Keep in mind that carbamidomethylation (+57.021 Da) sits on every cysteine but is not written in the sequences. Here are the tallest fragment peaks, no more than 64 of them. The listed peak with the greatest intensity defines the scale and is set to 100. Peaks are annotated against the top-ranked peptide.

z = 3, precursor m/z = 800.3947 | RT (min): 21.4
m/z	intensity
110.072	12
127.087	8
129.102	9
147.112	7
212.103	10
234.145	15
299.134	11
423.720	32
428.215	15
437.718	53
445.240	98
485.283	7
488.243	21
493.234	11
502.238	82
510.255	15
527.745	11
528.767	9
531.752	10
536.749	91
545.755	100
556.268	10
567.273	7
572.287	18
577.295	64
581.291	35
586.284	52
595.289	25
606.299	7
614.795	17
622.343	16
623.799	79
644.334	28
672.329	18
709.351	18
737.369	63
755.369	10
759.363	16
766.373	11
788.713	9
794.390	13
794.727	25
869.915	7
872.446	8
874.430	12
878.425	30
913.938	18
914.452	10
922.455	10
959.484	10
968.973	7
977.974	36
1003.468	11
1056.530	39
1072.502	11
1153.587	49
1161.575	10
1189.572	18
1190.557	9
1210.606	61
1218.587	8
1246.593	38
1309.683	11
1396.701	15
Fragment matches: y(1) at 147.112, y(2) at 234.145, y(4) at 445.240, y(6) at 644.334, y(7) at 759.363, y(8) at 872.446, y(9) at 959.484, y(10) at 1056.530, y(10)^2 at 528.767, y(11) at 1153.587, y(11)^2 at 577.295, y(12) at 1210.606, y(13) at 1309.683, y(14) at 1396.701, b(4) at 485.283, b(5) at 622.343, b(6) at 737.369, b(7) at 874.430, b(7)^2 at 437.718, b(8) at 1003.468, b(8)^2 at 502.238, b(9)^2 at 545.755, b(10) at 1189.572, b(10)^2 at 595.289, b(11) at 1246.593, b(11)^2 at 623.799, b(12)^2 at 672.329, b(16)^2 at 878.425, b(17)^2 at 913.938, b(18)^2 at 977.974, y(1)-H2O at 129.102, y(4)-NH3 at 428.215, y(5)-NH3 at 556.268, b(8)-H2O^2 at 493.234, b(9)-H2O^2 at 536.749, b(10)-H2O^2 at 586.284, b(11)-H2O^2 at 614.795, b(14)-H2O^2 at 755.369, b(16)-NH3^2 at 869.915, b(18)-H2O^2 at 968.973, a(10) at 1161.575, precursor-H2O^3 at 794.390, precursor-NH3^3 at 794.727, internal-PN at 212.103, internal-PNS at 299.134, internal-PPSLD at 510.255, internal-PPSLDA at 581.291, H immonium at 110.072
Best hit: RQLSHDHESVGPPSLDAQPNSK - near certain, 99%
Mods: none; Theoretical neutral mass: 2398.1625 Da; Error: -0.1 ppm; Intensity explained: 87%; Cleavages seen: 17 of 21; Observed mass: 2398.162 Da; Order taken from the database: R1-S4, P19-N20

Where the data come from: Conditions of this sample: run type: standard. Fragmentation by HCD. Material: synthetic peptides.